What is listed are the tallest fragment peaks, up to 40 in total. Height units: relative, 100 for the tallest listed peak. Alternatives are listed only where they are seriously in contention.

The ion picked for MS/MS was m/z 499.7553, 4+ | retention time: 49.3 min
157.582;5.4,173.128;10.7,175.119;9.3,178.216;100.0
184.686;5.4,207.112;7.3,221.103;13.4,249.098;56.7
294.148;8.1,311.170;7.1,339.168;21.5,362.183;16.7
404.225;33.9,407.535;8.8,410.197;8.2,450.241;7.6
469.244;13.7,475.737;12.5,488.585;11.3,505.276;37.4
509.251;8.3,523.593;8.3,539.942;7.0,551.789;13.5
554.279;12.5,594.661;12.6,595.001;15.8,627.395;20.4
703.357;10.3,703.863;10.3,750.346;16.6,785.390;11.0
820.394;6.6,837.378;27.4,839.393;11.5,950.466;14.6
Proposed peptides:
1. [-17.0265]-QHIPYREDK[+114.0429]NLTGTAR: good, 90%
Modifications: cyclisation to pyroglutamate on the N-terminus and a diglycine remnant of ubiquitin on K9
Cleavages seen: 5 of 15
From protein: Casein kinase I isoform alpha (CSNK1A1, P48729)
Measured neutral mass: 1994.992 Da
Stretches of unproven order: Q1-H2, P4-L11, G13-A15
Ion assignments:
175.12: y1
221.10: a2
249.10: b2
362.18: b3
404.23: y4
505.28: y5

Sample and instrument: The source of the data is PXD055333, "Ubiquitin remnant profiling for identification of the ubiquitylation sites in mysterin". The sample material stems from Homo sapiens. Proteins were cut into peptides with trypsin. Instrument used: Orbitrap Fusion Lumos. Fragmentation used: HCD.